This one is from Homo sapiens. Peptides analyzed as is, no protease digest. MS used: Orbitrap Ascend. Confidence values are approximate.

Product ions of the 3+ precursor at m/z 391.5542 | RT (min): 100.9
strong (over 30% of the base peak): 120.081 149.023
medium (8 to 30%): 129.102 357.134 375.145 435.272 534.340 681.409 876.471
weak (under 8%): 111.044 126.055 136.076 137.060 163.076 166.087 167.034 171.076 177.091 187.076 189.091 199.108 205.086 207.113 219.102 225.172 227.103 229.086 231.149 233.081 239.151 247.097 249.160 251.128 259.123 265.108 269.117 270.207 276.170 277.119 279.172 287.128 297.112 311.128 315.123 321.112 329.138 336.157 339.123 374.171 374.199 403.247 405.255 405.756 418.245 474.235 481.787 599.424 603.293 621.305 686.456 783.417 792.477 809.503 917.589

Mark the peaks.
{"y1 +F": 166.09, "y2 +L": 279.17, "y3 +R": 435.27, "y4 +V": 534.34, "y5 +F": 681.41, "y6 +K": 809.50, "y6++": 405.26, "y3-NH3": 418.25, "y6-NH3": 792.48, "b4-H2O": 474.24, "b5-H2O": 621.31, "b7-H2O": 876.47, "a3": 336.16, "int(FVR)": 403.25, "immonium F": 120.08}

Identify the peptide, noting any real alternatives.
1) ESFKFVRLF, probability 99%